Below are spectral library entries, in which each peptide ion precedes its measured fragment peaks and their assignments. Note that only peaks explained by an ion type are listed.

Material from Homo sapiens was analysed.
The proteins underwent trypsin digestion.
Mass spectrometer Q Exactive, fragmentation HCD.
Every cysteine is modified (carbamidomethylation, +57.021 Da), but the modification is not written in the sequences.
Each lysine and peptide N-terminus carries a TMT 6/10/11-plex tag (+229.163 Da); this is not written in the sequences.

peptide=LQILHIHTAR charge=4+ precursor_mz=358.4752
158.092	78	y(1)-NH3
175.119	387	y(1)
223.155	740	int LH-CO
229.130	41	y(2)-NH3
230.170	999	whole tag
233.629	79	y(4)-H2O++
234.123	238	y(4)-NH3++
239.113	124	int HT
242.635	112	y(4)++
246.156	185	y(2)
251.150	919	int LH
299.176	49	y(5)++
315.259	413	a(1)
329.194	48	y(3)-H2O
330.177	39	y(3)-NH3
343.254	973	b(1)
347.203	314	y(3)
364.234	167	int ILH
367.706	309	y(6)++
424.248	44	y(7)++
443.318	151	a(2)
454.286	49	b(2)-NH3
466.252	247	y(4)-H2O
467.234	53	y(4)-NH3
471.312	986	b(2)
484.262	917	y(4)
556.401	62	a(3)
567.369	130	b(3)-NH3
579.335	103	y(5)-H2O
584.396	144	b(3)
597.346	651	y(5)
680.455	57	b(4)-NH3
697.479	49	b(4)
734.406	116	y(6)
ID confidence: 99%

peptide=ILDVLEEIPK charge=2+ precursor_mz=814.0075
230.170	572	whole tag
243.134	29	int LE
259.092	18	int EE
315.259	193	a(1)
328.187	38	int LDV
342.202	14	int VLE
343.254	273	b(1)
372.176	39	int LEE
376.275	122	y(1)
428.342	17	a(2)
441.271	13	int LDVL
456.338	122	b(2)
457.229	18	int DVLE
471.247	16	int VLEE
473.328	999	y(2)
571.365	640	b(3)
586.413	98	y(3)
642.438	29	a(4)
670.434	228	b(4)
697.445	18	y(4)-H2O
715.455	61	y(4)
755.523	21	a(5)
783.518	156	b(5)
805.002	22	p-H2O++
826.489	15	y(5)-H2O
844.497	70	y(5)
884.561	26	a(6)
912.561	205	b(6)
957.583	72	y(6)
1013.608	43	a(7)
1023.589	10	b(7)-H2O
1041.602	376	b(7)
1056.651	55	y(7)
1126.697	23	a(8)
1154.687	121	b(8)
1171.682	25	y(8)
1284.760	41	y(9)
ID confidence: 99%

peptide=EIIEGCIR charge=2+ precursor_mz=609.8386
133.043	91	imm. C(cam)
158.092	133	y(1)-NH3
175.119	427	y(1)
230.170	999	whole tag
271.176	129	y(2)-NH3
288.202	94	y(2)
331.218	213	a(1)
359.213	489	b(1)
472.297	314	b(2)
505.255	418	y(4)
585.380	294	b(3)
634.298	101	y(5)
714.423	228	b(4)
747.381	188	y(6)
771.445	224	b(5)
860.464	289	y(7)
903.483	181	a(6)
931.476	204	b(6)
ID confidence: 99%

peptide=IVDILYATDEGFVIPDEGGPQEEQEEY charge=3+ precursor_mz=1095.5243
120.081	151	imm. F
136.076	332	imm. Y
182.081	83	y(1)
187.071	35	int EG
213.087	71	int PD
217.082	93	int TD
226.119	157	int PQ
230.170	63	whole tag
235.108	38	int YA
240.098	51	int QE-H2O
241.082	83	int EE-H2O
245.077	95	int DE
258.108	57	int QE
259.092	31	int EE
283.140	45	int GPQ
293.113	71	y(2)-H2O
302.099	108	int DEG
315.260	35	a(1)
340.162	37	int GGPQ
342.130	48	int PDE
343.254	70	b(1)
346.124	80	int TDE
355.161	82	int PQE
369.140	56	int QEE-H2O
387.151	39	int QEE
399.151	46	int PDEG
403.144	53	int TDEG
442.323	61	b(2)
456.173	66	int PDEGG
484.204	78	int PQEE
550.214	31	y(4)-H2O
557.350	366	b(3)
670.434	401	b(4)
783.518	999	b(5)
918.587	44	a(6)
946.582	449	b(6)
1017.619	317	b(7)
1100.655	32	b(8)-H2O
1118.665	88	b(8)
1233.696	89	b(9)
1362.728	30	b(10)
1419.759	94	b(11)
1506.590	46	y(13)
ID confidence: 99%

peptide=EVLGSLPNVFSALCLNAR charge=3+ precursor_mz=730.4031
120.081	222	imm. F
133.043	21	imm. C(cam)
158.092	63	y(1)-NH3
175.119	181	y(1)
184.108	115	int PN-CO
212.103	878	int PN
229.130	50	y(2)-NH3
230.171	142	whole tag
246.127	62	int LC-CO
246.156	72	y(2)
274.122	90	int LC
311.172	254	int PNV
325.188	24	int LPN
331.219	29	a(1)
343.173	82	y(3)-NH3
359.213	287	b(1)
360.199	89	y(3)
388.165	55	int CLN
430.286	91	a(2)
432.192	24	int SALC
458.282	383	b(2)
473.283	83	y(4)
543.372	23	a(3)
571.366	266	b(3)
616.288	54	y(5)-NH3
628.387	366	b(4)
633.315	352	y(5)
687.426	254	a(5)
697.409	536	b(5)-H2O
715.420	999	b(5)
746.398	249	y(6)
800.510	231	a(6)
810.493	332	b(6)-H2O
817.435	218	y(7)
828.504	815	b(6)
904.468	596	y(8)
1039.599	172	b(8)
1051.538	518	y(9)
1150.604	75	y(10)
1264.646	47	y(11)
1361.699	78	y(12)
ID confidence: 99%